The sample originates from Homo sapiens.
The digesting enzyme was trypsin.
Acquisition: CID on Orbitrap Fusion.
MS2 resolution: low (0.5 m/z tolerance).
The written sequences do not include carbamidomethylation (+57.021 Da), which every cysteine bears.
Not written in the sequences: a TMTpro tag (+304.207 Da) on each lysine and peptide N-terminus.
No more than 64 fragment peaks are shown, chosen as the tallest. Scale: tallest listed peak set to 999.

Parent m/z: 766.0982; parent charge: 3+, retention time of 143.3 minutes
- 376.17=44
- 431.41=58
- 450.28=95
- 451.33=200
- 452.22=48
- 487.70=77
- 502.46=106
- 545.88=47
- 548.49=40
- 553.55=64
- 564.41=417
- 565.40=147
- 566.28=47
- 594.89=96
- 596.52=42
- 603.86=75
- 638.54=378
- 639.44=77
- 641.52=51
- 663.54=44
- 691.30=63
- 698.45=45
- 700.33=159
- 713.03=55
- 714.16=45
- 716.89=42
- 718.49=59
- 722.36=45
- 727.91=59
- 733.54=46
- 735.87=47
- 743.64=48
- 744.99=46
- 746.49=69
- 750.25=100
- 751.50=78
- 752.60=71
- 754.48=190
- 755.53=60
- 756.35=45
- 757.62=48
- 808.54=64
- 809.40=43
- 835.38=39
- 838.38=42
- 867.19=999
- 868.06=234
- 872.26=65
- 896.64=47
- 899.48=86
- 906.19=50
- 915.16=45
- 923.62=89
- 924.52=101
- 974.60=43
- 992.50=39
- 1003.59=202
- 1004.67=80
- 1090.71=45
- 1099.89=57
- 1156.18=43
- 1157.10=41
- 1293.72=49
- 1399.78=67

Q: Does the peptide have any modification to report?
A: None to report.

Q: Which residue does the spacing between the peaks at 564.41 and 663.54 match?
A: Subtraction gives 99.13, which matches the residue mass of valine (V) (99.07).

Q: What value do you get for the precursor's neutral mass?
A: The neutral mass is 2295.273 Da, from (m/z − 1.00728) × 3.

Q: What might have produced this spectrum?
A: APSMLGLMTSPENVLK, probability 0.99

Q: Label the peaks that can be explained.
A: 376.17 b1+; 451.33 y1+; 452.22 y1+ M+1; 502.46 y6++; 553.55 b8++; 564.41 y2+; 565.40 y2+ M+1; 594.89 b9-H2O++; 596.52 y8++; 603.86 b9++; 638.54 b10-H2O++; 663.54 y3+; 691.30 b4+; 718.49 y10++; 867.19 b14++; 923.62 b15++; 974.60 b7+; 1003.59 y6+; 1004.67 y6+ M+1; 1090.71 y7+; 1293.72 b10+

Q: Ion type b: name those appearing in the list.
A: b1, b4, b7, b8, b9, b10, b14 and b15.

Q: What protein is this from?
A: Oncostatin-M-specific receptor subunit beta (OSMR, Q99650), residues 880 to 895.

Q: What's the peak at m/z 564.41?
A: Ion: y2+. m/z: 564.41. Corresponds to the last 2 residues (LK), charge 1+.

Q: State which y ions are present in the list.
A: y1, y2, y3, y6, y7, y8 and y10.